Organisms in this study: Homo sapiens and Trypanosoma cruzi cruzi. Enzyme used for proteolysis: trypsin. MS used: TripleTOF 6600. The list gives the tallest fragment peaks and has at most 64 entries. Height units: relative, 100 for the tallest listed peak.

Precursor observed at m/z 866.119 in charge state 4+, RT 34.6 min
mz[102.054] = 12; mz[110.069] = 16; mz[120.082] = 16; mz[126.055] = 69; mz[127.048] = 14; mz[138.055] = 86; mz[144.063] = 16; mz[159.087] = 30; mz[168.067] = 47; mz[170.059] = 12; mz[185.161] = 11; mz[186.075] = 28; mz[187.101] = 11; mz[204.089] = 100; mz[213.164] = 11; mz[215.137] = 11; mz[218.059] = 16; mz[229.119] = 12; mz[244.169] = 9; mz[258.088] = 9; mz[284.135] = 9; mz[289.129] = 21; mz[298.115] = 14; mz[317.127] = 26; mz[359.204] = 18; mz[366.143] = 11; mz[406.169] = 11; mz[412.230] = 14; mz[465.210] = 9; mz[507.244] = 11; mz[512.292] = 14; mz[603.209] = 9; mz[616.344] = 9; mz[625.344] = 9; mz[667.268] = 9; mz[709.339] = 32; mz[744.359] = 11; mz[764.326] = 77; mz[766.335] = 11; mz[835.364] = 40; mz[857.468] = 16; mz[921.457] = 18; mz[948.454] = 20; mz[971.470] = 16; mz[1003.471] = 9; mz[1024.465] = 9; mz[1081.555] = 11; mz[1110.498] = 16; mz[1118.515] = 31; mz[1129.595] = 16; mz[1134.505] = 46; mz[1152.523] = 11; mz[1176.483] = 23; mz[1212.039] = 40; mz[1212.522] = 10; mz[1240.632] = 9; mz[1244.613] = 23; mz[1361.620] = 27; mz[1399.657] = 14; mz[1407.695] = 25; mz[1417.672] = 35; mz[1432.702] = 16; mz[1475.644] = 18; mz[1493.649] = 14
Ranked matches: {"GDHNDSYALLGELAPC(+57.02)GSTDK plus an N-glycan near 1241 Da; its composition is open": "90%"}
Fragment matches: 507.244 y5 | 667.268 y6 | 764.326 y7 | 835.364 y8 | 948.454 y9 | 1134.505 y11 | 1024.465 y19^2+ | 138.055 HexNAc fragment oxonium | 144.063 HexNAc fragment oxonium | 168.067 HexNAc-2H2O oxonium | 186.075 HexNAc-H2O oxonium | 204.089 HexNAc oxonium | 366.143 HexHexNAc oxonium | 1110.498 Y0^2+ | 1212.039 Y1^2+ | 1475.644 Y4^2+ | 218.059 C(+57.02)G internal | 102.054 immonium E | 110.069 immonium H